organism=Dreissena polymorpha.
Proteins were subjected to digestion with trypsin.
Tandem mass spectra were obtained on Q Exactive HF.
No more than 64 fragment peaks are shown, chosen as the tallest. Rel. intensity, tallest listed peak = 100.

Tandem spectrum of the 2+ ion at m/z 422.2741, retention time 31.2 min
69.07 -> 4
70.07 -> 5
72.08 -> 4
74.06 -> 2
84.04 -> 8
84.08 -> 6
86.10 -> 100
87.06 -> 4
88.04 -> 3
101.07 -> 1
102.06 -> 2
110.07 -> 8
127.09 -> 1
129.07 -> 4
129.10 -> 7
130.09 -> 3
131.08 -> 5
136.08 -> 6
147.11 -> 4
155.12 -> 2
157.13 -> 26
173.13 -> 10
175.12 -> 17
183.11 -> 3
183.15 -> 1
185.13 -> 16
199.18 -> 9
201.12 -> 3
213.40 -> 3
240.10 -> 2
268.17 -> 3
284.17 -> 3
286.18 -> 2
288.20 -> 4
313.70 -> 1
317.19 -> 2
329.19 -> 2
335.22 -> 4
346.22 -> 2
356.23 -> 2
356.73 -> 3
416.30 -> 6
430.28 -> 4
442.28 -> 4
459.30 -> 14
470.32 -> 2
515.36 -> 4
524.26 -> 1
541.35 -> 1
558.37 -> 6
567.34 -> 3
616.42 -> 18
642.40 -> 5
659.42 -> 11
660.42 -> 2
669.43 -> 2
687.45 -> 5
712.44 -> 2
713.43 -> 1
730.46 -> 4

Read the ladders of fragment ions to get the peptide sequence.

The precursor ion (m/z 422.2741, charge 2+) has a neutral mass of 842.534 Da.

y series, C-terminal residue first, counted from water plus a proton (19.018):
y1 175.12: +156.10 = R
y2 346.22: +171.10 = K(+43.01)
y3 459.30: +113.08 = L/I
y4 558.37: +99.07 = V
y5 659.42: +101.05 = T
y6 730.46: +71.04 = A
Step from the last y ion to MH+: 113.08 = L/I

Here is the b series, read from the N-terminus and starting from a proton (1.007):
b2 185.13: +184.12 = possibly A + L/I (order not shown)
b3 286.18: +101.05 = T
b? 669.43: +383.25 = a gap, not read here
Last b -> MH+ - H2O (whole peptide): 156.10 = R

Assigned peptide IATVIK[Carbamyl]R, theoretical mass 842.534 Da. These steps cannot tell L from I.

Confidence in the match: 90%
Annotated peaks:
- 72.08: V immonium
- 74.06: T immonium
- 86.10: L/I immonium
- 157.13: a(2)
- 173.13: int. TV-CO
- 175.12: y(1)
- 183.11: int. TV-H2O
- 185.13: b(2)
- 201.12: int. TV
- 268.17: b(3)-H2O
- 286.18: b(3)
- 329.19: y(2)-NH3
- 335.22: b(6)^2+
- 346.22: y(2)
- 356.73: y(6)-H2O^2+
- 442.28: y(3)-NH3
- 459.30: y(3)
- 541.35: y(4)-NH3
- 558.37: y(4)
- 642.40: y(5)-NH3
- 659.42: y(5)
- 669.43: b(6)
- 712.44: y(6)-H2O
- 713.43: y(6)-NH3
- 730.46: y(6)